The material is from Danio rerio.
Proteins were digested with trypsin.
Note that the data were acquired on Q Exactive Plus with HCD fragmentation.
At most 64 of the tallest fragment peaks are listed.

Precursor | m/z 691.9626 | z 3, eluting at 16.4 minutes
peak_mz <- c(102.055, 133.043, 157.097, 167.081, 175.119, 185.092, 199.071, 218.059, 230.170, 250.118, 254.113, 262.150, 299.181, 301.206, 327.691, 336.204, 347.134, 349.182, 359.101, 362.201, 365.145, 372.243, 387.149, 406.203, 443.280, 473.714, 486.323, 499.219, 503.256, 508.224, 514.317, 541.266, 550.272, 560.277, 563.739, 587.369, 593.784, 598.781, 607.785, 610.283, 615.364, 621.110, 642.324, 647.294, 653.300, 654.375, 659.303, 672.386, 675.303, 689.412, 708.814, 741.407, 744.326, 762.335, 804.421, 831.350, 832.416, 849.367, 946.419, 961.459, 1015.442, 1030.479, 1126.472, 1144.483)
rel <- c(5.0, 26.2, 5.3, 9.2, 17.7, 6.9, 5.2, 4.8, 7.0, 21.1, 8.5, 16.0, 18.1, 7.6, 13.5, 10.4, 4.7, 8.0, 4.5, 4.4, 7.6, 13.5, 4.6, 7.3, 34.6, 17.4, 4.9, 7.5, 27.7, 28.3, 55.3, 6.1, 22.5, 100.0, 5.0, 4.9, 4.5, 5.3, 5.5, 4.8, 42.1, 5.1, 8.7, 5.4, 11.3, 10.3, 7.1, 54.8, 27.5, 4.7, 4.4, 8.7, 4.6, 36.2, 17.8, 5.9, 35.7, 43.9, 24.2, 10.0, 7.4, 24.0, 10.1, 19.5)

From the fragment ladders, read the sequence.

Precursor at m/z 691.9626 and 3+, hence neutral mass 2072.866 Da.

Start at 19.018 (water plus a proton) and follow the y series from the C-terminus:
y1 175.119: +156.101 = R
y2 262.150: +87.031 = S
y3 349.182: +87.032 = S
y4 406.203: +57.021 = G
y5 503.256: +97.053 = P
y6 560.277: +57.021 = G
y7 675.303: +115.026 = D
y8 762.335: +87.032 = S
y9 849.367: +87.032 = S
y10 946.419: +97.052 = P
Delta (MH+ - last y): 1127.45 = an open gap

Reading from the N-terminal end, the b series starts at a proton (1.007):
b1 301.206: +300.199 = A with the terminal +229.16
b2 372.243: +71.037 = A
b3 443.280: +71.037 = A
b4 514.317: +71.037 = A
b5 615.364: +101.047 = T
b6 672.386: +57.022 = G
b7 832.416: +160.030 = C(+57.02)
b8 961.459: +129.043 = E

Between the cleavages of b 961.459 and y 946.419, by the precursor mass: 167.00 = S(+79.97)

Answer: the peptide is (+229.16)-AAAATGC(+57.02)ES(+79.97)PSSDGPGSSR, with calculated mass 2072.867 Da.

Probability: 0.99
Fragment matches:
560.277  y6
514.317  b4
672.386  b6
849.367  y9
615.364  b5
762.335  y8
832.416  b7
443.280  b3
508.224  y11-H3PO4^2
503.256  y5
675.303  y7
133.043  imm C(cam)
946.419  y10
1030.479  b9-H3PO4
1144.483  y12-H3PO4
804.421  a7
175.119  y1
473.714  y10^2
262.150  y2
372.243  b2
654.375  b6-H2O
961.459  b8
167.081  internal-PS-H2O
349.182  y3
301.206  b1
1015.442  y11-H3PO4
406.203  y4
659.303  precursor-H3PO4^3
230.170  tag ion
185.092  internal-PS
831.350  y9-H2O
157.097  internal-PS-CO
102.055  imm E
587.369  a5
486.323  a4
218.059  internal-GC(+57.02)
744.326  y8-H2O
387.149  internal-PSSD